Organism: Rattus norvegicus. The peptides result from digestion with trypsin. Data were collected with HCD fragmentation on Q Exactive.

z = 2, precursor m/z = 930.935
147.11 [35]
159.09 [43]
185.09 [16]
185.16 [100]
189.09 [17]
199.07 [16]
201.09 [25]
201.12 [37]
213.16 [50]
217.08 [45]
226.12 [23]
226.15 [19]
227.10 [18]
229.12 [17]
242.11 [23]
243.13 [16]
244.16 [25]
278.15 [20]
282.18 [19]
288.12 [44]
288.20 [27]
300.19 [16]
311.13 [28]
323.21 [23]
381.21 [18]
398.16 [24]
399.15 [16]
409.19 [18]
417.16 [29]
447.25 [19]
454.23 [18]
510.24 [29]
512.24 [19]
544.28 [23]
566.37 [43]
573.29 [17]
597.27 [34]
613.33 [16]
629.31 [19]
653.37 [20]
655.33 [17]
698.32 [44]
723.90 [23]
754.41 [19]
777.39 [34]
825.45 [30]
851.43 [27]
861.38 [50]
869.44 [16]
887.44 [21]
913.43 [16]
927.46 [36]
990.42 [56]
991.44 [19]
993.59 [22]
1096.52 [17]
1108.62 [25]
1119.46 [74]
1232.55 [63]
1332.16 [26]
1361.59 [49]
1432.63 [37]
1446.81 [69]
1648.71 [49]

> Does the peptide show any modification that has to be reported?
The answer is no.

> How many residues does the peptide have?
Its length is 16 residues.

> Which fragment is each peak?
y1 +K at 147.11, y2 +M at 278.15, y3 +M at 409.19, y4 +T at 510.24, y5 +S at 597.27, y6 +T at 698.32, y7 +Y at 861.38, y8 +E at 990.42, y9 +E at 1119.46, y10 +L at 1232.55, y11 +E at 1361.59, y12 +A at 1432.63, y14 +SE at 1648.71, b2 +VI at 213.16, b3 +S at 300.19, b6 +EAE at 629.31, b3-H2O at 282.18, a2 at 185.16, internal-TS at 189.09, internal-SE-H2O at 199.07, internal-EA at 201.09, internal-IS at 201.12, internal-SE at 217.08, internal-EL at 243.13, internal-SEA at 288.12, internal-SEAE at 417.16

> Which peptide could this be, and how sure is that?
VISEAELEEYTSTMMK
Probability: 99%
Close rivals: none close

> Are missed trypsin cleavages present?
Missed sites: 0.

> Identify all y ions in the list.
y1, y2, y3, y4, y5, y6, y7, y8, y9, y10, y11, y12 and y14.